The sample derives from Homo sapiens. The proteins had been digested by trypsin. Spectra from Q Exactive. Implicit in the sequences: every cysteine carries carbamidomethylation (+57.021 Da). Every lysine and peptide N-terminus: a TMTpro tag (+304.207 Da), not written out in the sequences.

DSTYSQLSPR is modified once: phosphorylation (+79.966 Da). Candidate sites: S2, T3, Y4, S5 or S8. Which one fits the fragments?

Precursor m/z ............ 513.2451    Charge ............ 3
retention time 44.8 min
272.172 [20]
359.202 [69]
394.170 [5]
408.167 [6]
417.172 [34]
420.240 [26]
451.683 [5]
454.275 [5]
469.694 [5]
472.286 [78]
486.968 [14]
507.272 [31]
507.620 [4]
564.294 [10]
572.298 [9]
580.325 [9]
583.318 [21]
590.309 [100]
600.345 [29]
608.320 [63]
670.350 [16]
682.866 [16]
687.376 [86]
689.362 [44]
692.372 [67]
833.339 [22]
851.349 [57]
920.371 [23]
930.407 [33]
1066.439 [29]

Evidence: b3 at 608.320 and y7 at 930.407. Fits Y4. Does not fit T3. Y4, not S5, is consistent with y6 at 687.376 and b4 at 851.349. When tested against b2 at 507.272, b3 at 608.320 and y7 at 930.407, the placement at Y4 holds and the placement at S2 does not. Localized to Y4: DSTY[Phospho]SQLSPR.

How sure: 99%
Fragment matches: 272.17 is y2, 359.20 is y3, 420.24 is b1, 454.28 is y4-H2O, 472.29 is y4, 507.27 is b2, 580.33 is a3, 583.32 is y5-NH3, 590.31 is b3-H2O, 600.35 is y5, 608.32 is b3, 670.35 is y6-NH3, 687.38 is y6, 833.34 is b4-H2O, 851.35 is b4, 920.37 is b5-H2O, 930.41 is y7, 1066.44 is b6